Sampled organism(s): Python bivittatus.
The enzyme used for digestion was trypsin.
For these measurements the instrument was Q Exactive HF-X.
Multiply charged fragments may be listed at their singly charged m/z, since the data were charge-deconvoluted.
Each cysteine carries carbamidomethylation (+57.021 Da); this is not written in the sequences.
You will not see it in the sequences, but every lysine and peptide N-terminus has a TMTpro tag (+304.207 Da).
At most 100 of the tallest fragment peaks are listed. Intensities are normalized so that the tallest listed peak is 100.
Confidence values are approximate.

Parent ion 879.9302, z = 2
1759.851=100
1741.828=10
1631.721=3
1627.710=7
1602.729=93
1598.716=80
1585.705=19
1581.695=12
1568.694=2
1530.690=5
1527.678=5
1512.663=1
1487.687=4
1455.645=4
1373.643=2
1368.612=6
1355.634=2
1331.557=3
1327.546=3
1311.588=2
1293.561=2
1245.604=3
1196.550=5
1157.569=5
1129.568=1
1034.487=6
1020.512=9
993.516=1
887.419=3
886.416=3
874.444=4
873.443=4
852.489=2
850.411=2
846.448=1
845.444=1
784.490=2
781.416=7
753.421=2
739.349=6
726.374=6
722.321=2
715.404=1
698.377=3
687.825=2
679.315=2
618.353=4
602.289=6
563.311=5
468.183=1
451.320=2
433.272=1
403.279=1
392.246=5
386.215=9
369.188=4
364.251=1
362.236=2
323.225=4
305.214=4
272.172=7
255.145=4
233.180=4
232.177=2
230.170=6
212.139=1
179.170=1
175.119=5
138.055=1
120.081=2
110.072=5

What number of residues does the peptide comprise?
12 amino acid residues.

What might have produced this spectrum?
SGNYFFHSENPR (prob. 0.99)

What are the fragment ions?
{"y(1)": 175.12, "y(2)": 272.17, "y(3)": 386.22, "y(5)": 602.29, "y(6)": 739.35, "y(7)": 886.42, "y(9)": 1196.55, "b(1)": 392.25, "b(3)": 563.31, "b(4)": 726.37, "b(5)": 873.44, "b(6)": 1020.51, "b(7)": 1157.57, "b(9)": 1373.64, "b(10)": 1487.69, "y(2)-NH3": 255.15, "y(3)-NH3": 369.19, "y(6)-NH3": 722.32, "y(10)-NH3": 1293.56, "b(9)-H2O": 1355.63, "a(1)": 364.25, "a(4)": 698.38, "a(5)": 845.44, "a(7)": 1129.57, "imm(H)": 110.07, "imm(F)": 120.08, "whole tag": 305.21, "y(7) M+1": 887.42}

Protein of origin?
Transmembrane protein 43 (TMEM43, A0A9F2WBE0), residues 214 to 225.

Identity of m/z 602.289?
Peak at m/z 602.289, assigned y(5): the last 5 residues (SENPR), charge 1+.

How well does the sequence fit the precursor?
The calculated value is m/z 879.9296, and the resulting error is +0.7 ppm.